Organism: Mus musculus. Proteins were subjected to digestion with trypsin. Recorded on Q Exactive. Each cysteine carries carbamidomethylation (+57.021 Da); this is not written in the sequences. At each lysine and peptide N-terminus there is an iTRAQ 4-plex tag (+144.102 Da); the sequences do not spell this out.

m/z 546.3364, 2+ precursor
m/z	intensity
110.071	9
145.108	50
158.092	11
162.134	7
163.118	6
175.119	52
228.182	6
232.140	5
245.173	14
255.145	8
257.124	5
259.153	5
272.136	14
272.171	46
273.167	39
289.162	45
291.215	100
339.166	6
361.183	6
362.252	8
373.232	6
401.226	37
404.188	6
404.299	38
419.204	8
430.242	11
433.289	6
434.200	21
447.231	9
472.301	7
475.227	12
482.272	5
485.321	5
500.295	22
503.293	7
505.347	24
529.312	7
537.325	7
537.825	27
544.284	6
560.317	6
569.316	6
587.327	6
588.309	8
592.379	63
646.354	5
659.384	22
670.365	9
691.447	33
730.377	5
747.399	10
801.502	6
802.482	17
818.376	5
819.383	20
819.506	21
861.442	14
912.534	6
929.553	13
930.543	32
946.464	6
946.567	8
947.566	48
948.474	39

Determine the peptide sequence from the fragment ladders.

From precursor m/z 546.3364 and charge 2+, the neutral mass comes to 1090.658 Da.

y series, C-terminal residue first, counted from water plus a proton (19.018):
y1 291.215: +272.197 = K(+144.10)
y2 404.299: +113.084 = L/I
y3 505.347: +101.048 = T
y4 592.379: +87.032 = S
y5 691.447: +99.068 = V
y6 819.506: +128.059 = Q
End of the y ladder to MH+: 272.16 = Q with the terminal +144.10

b series read N-terminus first; origin at a proton (1.007):
b1 273.167: +272.160 = Q with the terminal +144.10
b2 401.226: +128.059 = Q
b3 500.295: +99.069 = V
b4 587.327: +87.032 = S
Remaining mass between the last b ion and MH+ - H2O: 486.33 = a gap, not read here

The match is QQVSTLK (calculated mass 1090.659 Da). Note that the steps do not separate L from I.

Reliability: confident
Fragment ions: 145.108 is intact tag | 245.173 is a1 | 273.167 is b1 | 291.215 is y1 | 373.232 is a2 | 401.226 is b2 | 404.299 is y2 | 472.301 is a3 | 500.295 is b3 | 505.347 is y3 | 537.825 is prec-NH3^2 | 569.316 is b4-H2O | 587.327 is b4 | 592.379 is y4 | 670.365 is b5-H2O | 691.447 is y5 | 801.502 is y6-H2O | 802.482 is y6-NH3 | 819.506 is y6